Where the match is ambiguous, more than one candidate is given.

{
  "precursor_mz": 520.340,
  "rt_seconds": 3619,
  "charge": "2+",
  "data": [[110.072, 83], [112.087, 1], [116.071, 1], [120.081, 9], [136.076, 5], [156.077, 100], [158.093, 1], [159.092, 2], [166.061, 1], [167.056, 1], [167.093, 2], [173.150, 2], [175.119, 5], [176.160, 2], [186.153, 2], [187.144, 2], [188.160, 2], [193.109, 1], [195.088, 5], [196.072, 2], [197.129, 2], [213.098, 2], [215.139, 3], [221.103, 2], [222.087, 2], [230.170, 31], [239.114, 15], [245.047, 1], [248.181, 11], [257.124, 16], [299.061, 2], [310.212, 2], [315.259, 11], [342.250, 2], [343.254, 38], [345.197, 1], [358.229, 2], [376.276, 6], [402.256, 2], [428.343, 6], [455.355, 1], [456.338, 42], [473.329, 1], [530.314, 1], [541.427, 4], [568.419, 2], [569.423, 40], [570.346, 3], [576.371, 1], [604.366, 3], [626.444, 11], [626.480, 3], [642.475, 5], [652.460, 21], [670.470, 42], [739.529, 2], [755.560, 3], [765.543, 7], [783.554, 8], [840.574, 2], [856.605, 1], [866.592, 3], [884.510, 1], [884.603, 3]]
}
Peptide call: (tmt)-LILTLTH
Certainty: 98%
Runners-up: none in contention
Mods: a TMT 6/10/11-plex tag on the N-terminus; Formula: C46[13C]4H87N10[15N]O12; Intensity explained: 82%; Bonds covered: 6 of 6; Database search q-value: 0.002; Protein match: Fatty acid-binding protein, heart (Fabp3, P11404); Precursor neutral mass: 1038.665 Da; Order taken from the database: none
Annotated peaks: 156.077 is y1 | 257.124 is y2 | 343.254 is b1 | 456.338 is b2 | 569.423 is b3 | 670.470 is b4 | 783.554 is b5 | 884.603 is b6 | 239.114 is y2-18 | 652.460 is b4-18 | 765.543 is b5-18 | 866.592 is b6-18 | 315.259 is a1 | 428.343 is a2 | 541.427 is a3 | 642.475 is a4 | 755.560 is a5 | 856.605 is a6 | 187.144 is int LT-28 | 197.129 is int LT-18 | 215.139 is int LT | 110.072 is imm(H) | 230.170 is whole tag

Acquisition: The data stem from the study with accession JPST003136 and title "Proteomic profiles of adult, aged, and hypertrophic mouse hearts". Sample: Mus musculus. The study examines how protein isoform usage in the mouse heart changes with age and with isoproterenol-induced pathological hypertrophy, compared with the fetal gene program. Adult and aged mice of both sexes received saline or isoproterenol by osmotic pump for 7 or 14 days. Left ventricle proteomes were multiplexed with TMT 10-plex. Experimental condition: strain: C57BL/6J; material: heart left ventricle. Proteins were proteolysed with trypsin. Instrument used: Q Exactive. Fragmentation used: HCD.